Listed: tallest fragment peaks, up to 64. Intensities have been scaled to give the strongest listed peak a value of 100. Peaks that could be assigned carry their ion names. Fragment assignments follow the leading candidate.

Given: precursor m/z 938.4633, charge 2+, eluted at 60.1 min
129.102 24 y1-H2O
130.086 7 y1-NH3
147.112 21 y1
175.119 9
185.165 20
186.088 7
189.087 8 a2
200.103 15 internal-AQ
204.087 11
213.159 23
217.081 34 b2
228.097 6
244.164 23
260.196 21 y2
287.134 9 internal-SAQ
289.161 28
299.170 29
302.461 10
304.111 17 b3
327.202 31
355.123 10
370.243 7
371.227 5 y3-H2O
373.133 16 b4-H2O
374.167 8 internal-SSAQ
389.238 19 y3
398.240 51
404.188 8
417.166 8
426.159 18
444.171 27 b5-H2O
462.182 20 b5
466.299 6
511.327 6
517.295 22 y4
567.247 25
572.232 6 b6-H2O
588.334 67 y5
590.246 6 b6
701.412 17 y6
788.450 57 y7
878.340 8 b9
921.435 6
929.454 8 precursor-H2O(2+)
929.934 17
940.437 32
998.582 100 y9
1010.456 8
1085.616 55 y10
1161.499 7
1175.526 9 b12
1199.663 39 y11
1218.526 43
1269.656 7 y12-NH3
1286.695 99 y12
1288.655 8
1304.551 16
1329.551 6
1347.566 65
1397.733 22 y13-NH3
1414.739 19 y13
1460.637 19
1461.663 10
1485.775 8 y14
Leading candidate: SESSAQSNSPISLAQEIK [0.90]
Theoretical neutral mass: 1874.9222 Da
Mass error: -5.4 ppm
Share of listed intensity explained: 58%
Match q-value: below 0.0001
Protein: Bifunctional glutamate/proline--tRNA ligase (A0A7M7QFY7)
Stretches of unproven order: S1-E2, P10-I11

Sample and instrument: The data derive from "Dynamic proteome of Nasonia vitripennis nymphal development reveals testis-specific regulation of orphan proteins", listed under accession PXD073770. Sample source (organism): Nasonia vitripennis. enzyme=trypsin. The instrument in this experiment was Q Exactive HF.